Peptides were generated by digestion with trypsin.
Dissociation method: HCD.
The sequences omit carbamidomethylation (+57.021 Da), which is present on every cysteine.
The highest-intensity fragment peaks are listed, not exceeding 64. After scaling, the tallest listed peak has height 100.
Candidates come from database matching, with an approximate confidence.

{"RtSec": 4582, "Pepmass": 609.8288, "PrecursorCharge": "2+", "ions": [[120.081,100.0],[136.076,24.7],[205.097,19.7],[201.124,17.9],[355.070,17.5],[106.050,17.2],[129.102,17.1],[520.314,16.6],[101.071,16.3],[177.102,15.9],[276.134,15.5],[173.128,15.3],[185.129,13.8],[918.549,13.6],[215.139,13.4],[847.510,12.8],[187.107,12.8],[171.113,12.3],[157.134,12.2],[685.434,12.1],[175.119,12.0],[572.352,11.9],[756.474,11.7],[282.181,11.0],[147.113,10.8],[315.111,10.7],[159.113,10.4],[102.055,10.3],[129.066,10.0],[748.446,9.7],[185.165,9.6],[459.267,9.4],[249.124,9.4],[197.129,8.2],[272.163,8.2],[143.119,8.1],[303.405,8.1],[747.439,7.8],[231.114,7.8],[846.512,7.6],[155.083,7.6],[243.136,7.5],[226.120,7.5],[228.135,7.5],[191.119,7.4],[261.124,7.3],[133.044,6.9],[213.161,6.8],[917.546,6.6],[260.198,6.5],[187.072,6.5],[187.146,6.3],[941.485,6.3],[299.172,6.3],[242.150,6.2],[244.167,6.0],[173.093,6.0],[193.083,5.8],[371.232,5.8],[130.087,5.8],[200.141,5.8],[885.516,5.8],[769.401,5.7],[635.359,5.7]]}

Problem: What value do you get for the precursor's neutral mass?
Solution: 1217.643 Da, from (m/z − 1.00728) × 2.

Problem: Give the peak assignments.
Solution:
175.12: y1 +R
459.27: y4 +ANV
572.35: y5 +I
685.43: y6 +L
756.47: y7 +A
885.52: y8 +E
187.07: b2 +EG
102.06: a1
299.17: internal IAN
120.08: immonium F

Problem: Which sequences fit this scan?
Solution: EGFEALIANVR
Posterior probability: 99%
Not ruled out: none close
Apparently also in the isolation window: VSLAVLNPYIK/2 at m/z 608.87, with y1 147.11, b2 187.11, y2 260.20, b4 371.23, y4 520.31, y6 747.44, y7 846.51, y8 917.55